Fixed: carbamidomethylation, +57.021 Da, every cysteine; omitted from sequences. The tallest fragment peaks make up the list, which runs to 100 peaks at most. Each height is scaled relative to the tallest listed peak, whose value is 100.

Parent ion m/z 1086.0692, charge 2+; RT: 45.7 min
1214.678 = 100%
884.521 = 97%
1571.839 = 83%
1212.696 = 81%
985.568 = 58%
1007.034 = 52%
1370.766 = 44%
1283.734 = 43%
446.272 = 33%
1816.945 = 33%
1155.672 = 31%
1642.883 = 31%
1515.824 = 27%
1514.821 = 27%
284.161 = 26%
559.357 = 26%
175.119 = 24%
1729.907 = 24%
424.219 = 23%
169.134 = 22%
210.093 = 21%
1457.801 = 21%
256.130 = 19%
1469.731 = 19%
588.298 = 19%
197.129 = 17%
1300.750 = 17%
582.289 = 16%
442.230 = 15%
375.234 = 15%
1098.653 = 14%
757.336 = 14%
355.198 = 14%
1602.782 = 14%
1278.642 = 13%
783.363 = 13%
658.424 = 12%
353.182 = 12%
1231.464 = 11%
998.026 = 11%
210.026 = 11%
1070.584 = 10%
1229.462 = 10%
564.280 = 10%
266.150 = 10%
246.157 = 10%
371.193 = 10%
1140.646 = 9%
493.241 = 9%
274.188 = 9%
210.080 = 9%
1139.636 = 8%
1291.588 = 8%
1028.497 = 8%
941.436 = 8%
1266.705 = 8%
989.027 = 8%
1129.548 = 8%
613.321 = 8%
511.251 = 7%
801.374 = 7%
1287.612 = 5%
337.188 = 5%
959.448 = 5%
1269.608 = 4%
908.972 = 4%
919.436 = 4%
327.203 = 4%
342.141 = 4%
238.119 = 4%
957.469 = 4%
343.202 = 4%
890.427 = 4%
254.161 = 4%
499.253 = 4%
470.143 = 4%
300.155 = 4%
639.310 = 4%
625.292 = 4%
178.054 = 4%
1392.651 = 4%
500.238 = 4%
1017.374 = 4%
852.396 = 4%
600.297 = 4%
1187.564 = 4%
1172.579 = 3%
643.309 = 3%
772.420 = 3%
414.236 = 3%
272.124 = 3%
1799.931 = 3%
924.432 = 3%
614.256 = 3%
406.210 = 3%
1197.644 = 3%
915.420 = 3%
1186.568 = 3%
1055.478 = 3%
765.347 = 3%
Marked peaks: 175.119: y1; 274.188: y2; 375.234: y3; 446.272: y4; 559.357: y5; 658.424: y6; 884.521: y8; 985.568: y9; 1098.653: y10; 1155.672: y11; 1212.696: y12; 1283.734: y13; 1370.766: y14; 1457.801: y15; 1514.821: y16; 1571.839: y17; 1642.883: y18; 1729.907: y19; 1816.945: y20; 908.972: y20²⁺; 1007.034: y22²⁺; 256.130: b3; 355.198: b4; 442.230: b5; 600.297: b7; 801.374: b10; 959.448: b12; 1186.568: b15; 1287.612: b16; 1266.705: y13-NH3; 998.026: y22-H2O²⁺; 238.119: b3-H2O; 337.188: b4-H2O; 424.219: b5-H2O; 511.251: b6-H2O; 582.289: b7-H2O; 639.310: b8-H2O; 783.363: b10-H2O; 941.436: b12-H2O; 1055.478: b14-H2O; 1269.608: b16-H2O; 327.203: a4; 414.236: a5; 169.134: PV-CO internal; 197.129: PV internal; 266.150: PVS-H2O internal; 284.161: PVS internal; 371.193: PVSS internal; 499.253: PVSSAG internal; 1187.564: b15 13C; 1515.824: y16 13C
Call: SAPVSSAGGSSAGGLTPEVIATVR
Confidence in the match: high, 99%
Other possibilities: nothing close
Formula: C91H155N27O34
Share of listed intensity explained: 70%
Cleavages seen: 21 of 23
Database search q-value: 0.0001
Source protein: Carboxysome assembly protein CcmM (ccmM, P72758)
Position in protein: 464-487
Observed mass: 2170.124 Da
Order taken from the database: S1-A2, P17-E18

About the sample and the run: Sample organism: Synechocystis sp. PCC 6803 substr. GT-I. Sample details: strain: PCC 6803 substrain GT-I; material: cells; medium: BG-11; setting: turbidostat photobioreactor, artificial day-night light regime, 7% CO2. For digestion, trypsin was used. Precursors were fragmented using HCD; instrument: Q Exactive HF.